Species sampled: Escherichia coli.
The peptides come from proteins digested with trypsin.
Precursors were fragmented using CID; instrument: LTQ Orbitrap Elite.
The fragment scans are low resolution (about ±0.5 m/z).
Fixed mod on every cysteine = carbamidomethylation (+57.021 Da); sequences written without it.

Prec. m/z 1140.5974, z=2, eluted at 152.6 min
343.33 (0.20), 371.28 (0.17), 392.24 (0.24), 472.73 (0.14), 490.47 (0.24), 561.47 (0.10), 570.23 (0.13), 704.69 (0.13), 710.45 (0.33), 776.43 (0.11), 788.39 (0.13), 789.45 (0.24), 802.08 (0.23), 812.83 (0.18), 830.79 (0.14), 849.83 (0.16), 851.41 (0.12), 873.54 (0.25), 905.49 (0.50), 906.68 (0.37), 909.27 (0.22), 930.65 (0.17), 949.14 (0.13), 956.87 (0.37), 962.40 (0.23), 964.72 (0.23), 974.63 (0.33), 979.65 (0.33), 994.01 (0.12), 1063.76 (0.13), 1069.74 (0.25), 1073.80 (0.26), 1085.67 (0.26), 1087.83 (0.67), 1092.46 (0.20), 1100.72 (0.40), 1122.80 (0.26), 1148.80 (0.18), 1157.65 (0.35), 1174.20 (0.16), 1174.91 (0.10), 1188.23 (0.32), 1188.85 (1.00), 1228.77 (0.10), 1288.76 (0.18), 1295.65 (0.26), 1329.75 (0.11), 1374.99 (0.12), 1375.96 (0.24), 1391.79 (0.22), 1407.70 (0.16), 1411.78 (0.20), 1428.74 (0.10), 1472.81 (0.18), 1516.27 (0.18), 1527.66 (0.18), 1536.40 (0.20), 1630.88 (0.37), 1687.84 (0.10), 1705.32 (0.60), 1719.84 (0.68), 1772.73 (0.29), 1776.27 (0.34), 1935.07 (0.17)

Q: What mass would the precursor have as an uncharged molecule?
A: The m/z less the proton mass (1.00728), all multiplied by 2, is 2279.180 Da.

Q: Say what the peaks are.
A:
  490.47 y4
  561.47 y5 +A
  873.54 y8 +QLA
  974.63 y9 +T
  1087.83 y10 +L
  1188.85 y11 +T
  1374.99 y12 +W
  1705.32 y16
  1776.27 y17 +A
  392.24 b3 +VYE
  1092.46 b10
  1407.70 b13 +TLT
  1719.84 b16 +QLA
  343.33 y3-18
  1069.74 y10-18
  1288.76 b12-18
  1630.88 b15-18

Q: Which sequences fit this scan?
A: VYELAGDSAWTLTQLAAELTK
Est. probability: 0.99
Alternatives: none

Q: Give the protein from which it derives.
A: Quinone oxidoreductase 2 (qorB, P39315), residues 191 to 211.